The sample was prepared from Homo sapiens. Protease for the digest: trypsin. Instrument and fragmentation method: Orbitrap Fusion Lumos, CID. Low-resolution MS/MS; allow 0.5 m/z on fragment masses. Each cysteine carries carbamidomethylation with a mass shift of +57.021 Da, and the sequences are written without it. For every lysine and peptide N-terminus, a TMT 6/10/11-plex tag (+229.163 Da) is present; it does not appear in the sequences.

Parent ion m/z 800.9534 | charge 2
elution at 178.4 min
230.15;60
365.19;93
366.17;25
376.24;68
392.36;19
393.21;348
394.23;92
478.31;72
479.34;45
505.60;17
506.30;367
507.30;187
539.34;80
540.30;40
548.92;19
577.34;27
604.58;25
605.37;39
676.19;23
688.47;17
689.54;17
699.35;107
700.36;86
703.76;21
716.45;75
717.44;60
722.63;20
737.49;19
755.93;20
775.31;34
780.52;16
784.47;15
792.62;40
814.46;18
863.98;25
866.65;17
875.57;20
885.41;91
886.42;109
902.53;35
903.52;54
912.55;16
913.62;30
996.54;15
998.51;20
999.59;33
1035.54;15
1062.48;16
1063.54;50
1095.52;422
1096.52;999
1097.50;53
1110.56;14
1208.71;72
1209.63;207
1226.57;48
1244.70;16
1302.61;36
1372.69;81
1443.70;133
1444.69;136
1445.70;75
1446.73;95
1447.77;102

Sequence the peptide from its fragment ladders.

With a charge of 2+, the precursor at m/z 800.9534 amounts to 1599.892 Da as a neutral molecule.

The y series is read from the C-terminus and starts from water plus a proton (19.018):
y1 376.24: +357.22 = K(+229.16)
y2 539.34: +163.10 = Y
y3 699.35: +160.01 = C(+57.02)
y4 885.41: +186.06 = W
y5 998.51: +113.10 = L/I
y6 1095.52: +97.01 = P
y7 1208.71: +113.19 = L/I
Gap between the last y ion and the whole peptide (MH+): 392.19 = Y with the terminal +229.16

Beginning at a proton (1.007), read the b ions from the N-terminus:
b1 393.21: +392.20 = Y with the terminal +229.16
b2 506.30: +113.09 = L/I
b4 716.45: +210.15 = a gap, perhaps L/I + P
b5 902.53: +186.08 = W
Remaining mass between the last b ion and MH+ - H2O: 680.36 = an open gap

The spectrum is assigned to YLPLWCYK, calculated mass 1599.889 Da. These steps cannot tell L from I.

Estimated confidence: confident
Ions assigned: a1 365.19 | y1 376.24 | b1 393.21 | b1 iso1 394.23 | a2 478.31 | b2 506.30 | y2 539.34 | y3 699.35 | b4 716.45 | y4 885.41 | b5 902.53 | y5 998.51 | y6 1095.52 | y7 1208.71